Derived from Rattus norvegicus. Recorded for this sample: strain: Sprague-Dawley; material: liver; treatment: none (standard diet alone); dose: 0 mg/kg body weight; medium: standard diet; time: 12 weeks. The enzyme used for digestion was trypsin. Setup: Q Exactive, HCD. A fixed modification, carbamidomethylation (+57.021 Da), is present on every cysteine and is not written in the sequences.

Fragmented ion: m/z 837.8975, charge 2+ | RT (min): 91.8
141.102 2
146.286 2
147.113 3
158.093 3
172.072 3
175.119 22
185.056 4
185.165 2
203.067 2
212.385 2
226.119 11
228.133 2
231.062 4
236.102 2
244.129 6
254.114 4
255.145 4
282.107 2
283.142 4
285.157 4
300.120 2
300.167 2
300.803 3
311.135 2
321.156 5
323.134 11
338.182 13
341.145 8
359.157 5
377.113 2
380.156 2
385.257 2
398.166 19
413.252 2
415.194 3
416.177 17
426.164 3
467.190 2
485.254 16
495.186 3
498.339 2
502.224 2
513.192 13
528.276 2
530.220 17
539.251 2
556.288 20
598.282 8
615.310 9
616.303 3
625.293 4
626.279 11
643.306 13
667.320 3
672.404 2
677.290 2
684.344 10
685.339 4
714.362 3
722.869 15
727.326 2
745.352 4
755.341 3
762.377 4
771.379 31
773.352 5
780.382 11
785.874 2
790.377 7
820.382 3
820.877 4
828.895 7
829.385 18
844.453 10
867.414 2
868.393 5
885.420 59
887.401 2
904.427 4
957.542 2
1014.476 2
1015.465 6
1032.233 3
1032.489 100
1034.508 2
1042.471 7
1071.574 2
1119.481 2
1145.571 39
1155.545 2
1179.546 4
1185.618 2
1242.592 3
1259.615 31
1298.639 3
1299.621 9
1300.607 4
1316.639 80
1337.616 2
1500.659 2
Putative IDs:
1. DDKGNLFNSQAFYR (prob. 99%)
From protein: Bile acid-CoA:amino acid N-acyltransferase (Baat, Q63276)
Location: 38-51
Residues the ladder does not order: none
Fragment annotation:
y1: 175.12
y2: 338.18
y3: 485.25
y4: 556.29
y5: 684.34
y6: 771.38
y7: 885.42
y8: 1032.49
y9: 1145.57
y10: 1259.62
y11: 1316.64
y12++: 722.87
y13++: 780.38
b2: 231.06
b3: 359.16
b4: 416.18
b5: 530.22
b6: 643.31
b7: 790.38
b12: 1337.62
b13: 1500.66
y1-NH3: 158.09
y2-NH3: 321.16
y5-NH3: 667.32
y7-H2O: 867.41
y7-NH3: 868.39
y8-H2O: 1014.48
y8-NH3: 1015.47
y10-NH3: 1242.59
y11-H2O: 1298.64
y11-NH3: 1299.62
y12-NH3++: 714.36
b3-H2O: 341.15
b4-H2O: 398.17
b5-NH3: 513.19
b6-H2O: 625.29
b6-NH3: 626.28
b7-NH3: 773.35
a2: 203.07
a5: 502.22
a6: 615.31
a7: 762.38
p-H2O++: 828.90
p-NH3++: 829.39
internal GN: 172.07
internal NL: 228.13
internal DK: 244.13
internal GNL: 285.16
internal KGN: 300.17
internal KGNL: 413.25
internal DKGN: 415.19